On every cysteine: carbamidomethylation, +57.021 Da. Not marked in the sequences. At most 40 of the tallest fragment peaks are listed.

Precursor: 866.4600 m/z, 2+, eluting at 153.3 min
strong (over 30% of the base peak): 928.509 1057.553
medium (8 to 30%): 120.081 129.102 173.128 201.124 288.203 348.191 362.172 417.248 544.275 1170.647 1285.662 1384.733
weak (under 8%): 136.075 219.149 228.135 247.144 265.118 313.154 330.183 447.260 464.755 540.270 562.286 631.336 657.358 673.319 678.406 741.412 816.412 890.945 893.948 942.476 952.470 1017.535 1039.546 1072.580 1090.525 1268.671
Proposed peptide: SIFVDLEPTVVDEIR, confident, 99%
Mods: none
Molecular formula: C78H126N18O26
Error: -2.1 ppm
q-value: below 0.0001
Residues whose order the peaks leave open: S1-I2, P8-V10, V11-D12, I14-R15
What each peak is: 288.20 [y2 +IR] | 417.25 [y3 +E] | 631.34 [y5 +VD] | 928.51 [y8 +PTV] | 464.76 [y8^2] | 1057.55 [y9 +E] | 1285.66 [y11 +DL] | 1384.73 [y12 +V] | 201.12 [b2 +SI] | 348.19 [b3 +F] | 447.26 [b4 +V] | 562.29 [b5 +D] | 1039.55 [y9-H2O] | 330.18 [b3-H2O] | 544.28 [b5-H2O] | 657.36 [b6-H2O] | 173.13 [a2] | 219.15 [FV-CO internal] | 247.14 [FV internal] | 362.17 [FVD internal] | 120.08 [immonium F]

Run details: The sample is from Caenorhabditis elegans. Recorded for this sample: material: whole worms; extract: tryptic digest of worm lysate. Peptides were produced with trypsin as the protease. Acquisition was done on Q Exactive.